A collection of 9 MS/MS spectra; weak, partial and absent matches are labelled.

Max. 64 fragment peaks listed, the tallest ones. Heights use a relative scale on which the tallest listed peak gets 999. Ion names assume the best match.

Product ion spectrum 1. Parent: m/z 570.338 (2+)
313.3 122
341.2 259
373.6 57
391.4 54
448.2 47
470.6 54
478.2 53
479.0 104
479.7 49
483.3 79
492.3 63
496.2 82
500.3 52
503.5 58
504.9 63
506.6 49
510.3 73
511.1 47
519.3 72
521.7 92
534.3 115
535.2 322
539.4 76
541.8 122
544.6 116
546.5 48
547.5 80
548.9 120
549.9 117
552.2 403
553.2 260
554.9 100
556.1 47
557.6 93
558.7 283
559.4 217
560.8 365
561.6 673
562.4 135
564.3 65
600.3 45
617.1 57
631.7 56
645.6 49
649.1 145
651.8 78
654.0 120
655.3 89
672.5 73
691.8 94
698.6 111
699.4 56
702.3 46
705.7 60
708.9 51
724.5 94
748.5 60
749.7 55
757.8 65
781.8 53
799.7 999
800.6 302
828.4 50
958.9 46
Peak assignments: no ion series assigned
ID: no confident match

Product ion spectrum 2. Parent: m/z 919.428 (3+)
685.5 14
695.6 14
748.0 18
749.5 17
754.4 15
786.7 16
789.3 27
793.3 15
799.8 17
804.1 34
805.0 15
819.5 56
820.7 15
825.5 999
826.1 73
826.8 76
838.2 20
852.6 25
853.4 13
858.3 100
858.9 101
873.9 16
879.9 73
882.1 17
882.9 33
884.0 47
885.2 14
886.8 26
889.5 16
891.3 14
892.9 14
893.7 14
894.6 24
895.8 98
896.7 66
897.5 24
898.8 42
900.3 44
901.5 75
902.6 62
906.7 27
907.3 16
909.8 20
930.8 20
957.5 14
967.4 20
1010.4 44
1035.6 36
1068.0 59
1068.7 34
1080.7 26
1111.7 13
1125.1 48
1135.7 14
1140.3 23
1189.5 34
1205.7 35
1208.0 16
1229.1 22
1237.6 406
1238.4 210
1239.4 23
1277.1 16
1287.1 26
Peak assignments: no ion series assigned
ID: no confident match

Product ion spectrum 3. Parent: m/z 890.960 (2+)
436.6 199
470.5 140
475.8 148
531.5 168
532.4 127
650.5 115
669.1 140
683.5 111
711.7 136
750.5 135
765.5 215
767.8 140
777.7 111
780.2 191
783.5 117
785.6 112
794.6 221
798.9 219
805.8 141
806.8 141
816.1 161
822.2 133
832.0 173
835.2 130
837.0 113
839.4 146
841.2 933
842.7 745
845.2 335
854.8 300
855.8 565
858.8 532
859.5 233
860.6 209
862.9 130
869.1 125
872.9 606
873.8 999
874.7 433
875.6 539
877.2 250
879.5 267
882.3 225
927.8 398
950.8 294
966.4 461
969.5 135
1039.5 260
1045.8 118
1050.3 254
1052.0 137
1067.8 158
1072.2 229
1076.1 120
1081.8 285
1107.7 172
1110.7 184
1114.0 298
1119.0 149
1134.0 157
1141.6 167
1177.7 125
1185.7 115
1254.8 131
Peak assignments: no ion series assigned
ID: no peptide assigned

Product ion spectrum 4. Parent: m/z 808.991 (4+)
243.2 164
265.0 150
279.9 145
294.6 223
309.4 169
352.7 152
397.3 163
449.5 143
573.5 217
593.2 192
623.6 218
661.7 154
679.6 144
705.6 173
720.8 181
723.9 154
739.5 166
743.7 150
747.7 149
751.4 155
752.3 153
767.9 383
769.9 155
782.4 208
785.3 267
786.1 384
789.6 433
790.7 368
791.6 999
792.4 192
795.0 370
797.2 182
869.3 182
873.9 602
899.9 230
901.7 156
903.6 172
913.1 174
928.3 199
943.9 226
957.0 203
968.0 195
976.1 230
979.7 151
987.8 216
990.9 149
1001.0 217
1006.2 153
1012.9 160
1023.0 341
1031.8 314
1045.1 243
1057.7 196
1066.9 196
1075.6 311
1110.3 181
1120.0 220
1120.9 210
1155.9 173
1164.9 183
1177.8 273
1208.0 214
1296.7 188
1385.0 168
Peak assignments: no ion series assigned
ID: unknown

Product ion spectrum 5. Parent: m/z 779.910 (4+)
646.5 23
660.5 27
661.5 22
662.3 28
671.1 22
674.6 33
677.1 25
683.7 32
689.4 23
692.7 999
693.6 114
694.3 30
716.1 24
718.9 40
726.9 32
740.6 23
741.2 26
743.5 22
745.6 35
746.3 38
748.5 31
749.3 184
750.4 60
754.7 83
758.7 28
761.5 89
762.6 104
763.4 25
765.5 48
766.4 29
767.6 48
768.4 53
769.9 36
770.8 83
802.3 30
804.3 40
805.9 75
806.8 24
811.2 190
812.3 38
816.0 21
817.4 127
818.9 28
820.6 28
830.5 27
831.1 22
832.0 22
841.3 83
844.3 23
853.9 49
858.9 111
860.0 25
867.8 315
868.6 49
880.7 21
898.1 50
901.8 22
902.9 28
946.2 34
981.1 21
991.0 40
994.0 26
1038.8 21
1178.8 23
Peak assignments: 692.7: y(13)++, 749.3: y(14)++, 841.3: y(16)++, 754.7: b(15)++, 811.2: b(16)++, 867.8: b(17)++, 858.9: b(17)-H2O++ or b(17)-NH3++
ID: GHSVEIGADTAVWIALLPPGTPEEPLPHGR (tentative)

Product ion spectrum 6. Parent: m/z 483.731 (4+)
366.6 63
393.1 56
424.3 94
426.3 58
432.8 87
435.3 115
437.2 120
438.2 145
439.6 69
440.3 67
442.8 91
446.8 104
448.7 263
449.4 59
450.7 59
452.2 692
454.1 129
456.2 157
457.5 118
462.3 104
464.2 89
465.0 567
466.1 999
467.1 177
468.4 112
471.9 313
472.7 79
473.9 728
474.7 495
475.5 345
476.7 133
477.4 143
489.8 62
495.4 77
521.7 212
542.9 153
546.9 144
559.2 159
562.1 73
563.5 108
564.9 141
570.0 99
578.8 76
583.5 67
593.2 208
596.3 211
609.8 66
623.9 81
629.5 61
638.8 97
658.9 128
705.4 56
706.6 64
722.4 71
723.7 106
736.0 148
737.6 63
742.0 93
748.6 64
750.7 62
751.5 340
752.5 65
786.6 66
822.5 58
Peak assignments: no ion series assigned
ID: no confident match

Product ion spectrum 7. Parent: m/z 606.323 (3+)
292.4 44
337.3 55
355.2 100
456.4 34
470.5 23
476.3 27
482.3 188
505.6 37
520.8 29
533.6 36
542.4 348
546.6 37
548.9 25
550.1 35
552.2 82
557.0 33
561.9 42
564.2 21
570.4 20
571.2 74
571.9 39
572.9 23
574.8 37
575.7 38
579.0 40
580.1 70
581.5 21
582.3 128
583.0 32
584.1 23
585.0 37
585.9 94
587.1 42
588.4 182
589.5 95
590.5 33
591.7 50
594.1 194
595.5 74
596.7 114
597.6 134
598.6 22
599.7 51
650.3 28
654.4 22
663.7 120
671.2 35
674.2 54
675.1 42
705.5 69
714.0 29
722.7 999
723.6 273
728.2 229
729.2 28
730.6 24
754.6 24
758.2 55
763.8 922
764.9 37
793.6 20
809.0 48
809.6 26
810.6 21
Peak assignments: 663.7: y(12)++, 728.2: y(13)++, 763.8: y(14)++, 552.2: y(15)+++, 588.4: b(5)-NH3, 589.5: b(5)-NH3 isotope
ID: YKAEIATETPPTSRPR (leaning)

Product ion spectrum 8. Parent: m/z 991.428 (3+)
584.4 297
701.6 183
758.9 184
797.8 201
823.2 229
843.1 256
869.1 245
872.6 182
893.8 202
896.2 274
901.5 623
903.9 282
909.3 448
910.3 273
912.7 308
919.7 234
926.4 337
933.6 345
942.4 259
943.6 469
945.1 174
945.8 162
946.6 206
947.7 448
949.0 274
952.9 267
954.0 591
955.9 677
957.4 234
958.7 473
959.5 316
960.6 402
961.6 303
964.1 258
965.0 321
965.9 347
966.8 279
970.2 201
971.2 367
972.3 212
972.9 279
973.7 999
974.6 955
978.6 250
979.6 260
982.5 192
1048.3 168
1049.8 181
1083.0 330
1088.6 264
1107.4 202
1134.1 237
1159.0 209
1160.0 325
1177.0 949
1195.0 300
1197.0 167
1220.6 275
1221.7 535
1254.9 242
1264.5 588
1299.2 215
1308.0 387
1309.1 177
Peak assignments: no ion series assigned
ID: not identified

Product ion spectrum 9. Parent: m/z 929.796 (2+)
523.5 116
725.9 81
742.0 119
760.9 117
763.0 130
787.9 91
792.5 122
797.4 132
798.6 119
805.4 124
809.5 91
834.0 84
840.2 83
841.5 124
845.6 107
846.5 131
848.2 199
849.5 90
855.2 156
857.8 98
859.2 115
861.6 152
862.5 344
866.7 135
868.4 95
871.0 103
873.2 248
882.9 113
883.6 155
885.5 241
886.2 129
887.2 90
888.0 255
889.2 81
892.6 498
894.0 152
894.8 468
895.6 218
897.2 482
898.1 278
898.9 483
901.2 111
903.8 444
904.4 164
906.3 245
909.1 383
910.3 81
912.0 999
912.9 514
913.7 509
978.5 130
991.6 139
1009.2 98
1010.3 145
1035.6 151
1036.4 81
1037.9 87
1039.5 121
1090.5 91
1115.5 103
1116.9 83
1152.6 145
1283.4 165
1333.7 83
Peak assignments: no ion series assigned
ID: unknown

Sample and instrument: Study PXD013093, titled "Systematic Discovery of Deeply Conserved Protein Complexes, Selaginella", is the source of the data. The origin of the sample is Selaginella moellendorffii. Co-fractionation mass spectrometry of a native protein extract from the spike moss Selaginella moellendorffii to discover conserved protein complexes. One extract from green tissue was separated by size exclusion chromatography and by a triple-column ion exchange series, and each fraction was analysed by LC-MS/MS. Digestion was done with trypsin. Instrument of acquisition: Orbitrap Fusion Lumos. Fragment masses are of low resolution, good to about 0.5 m/z.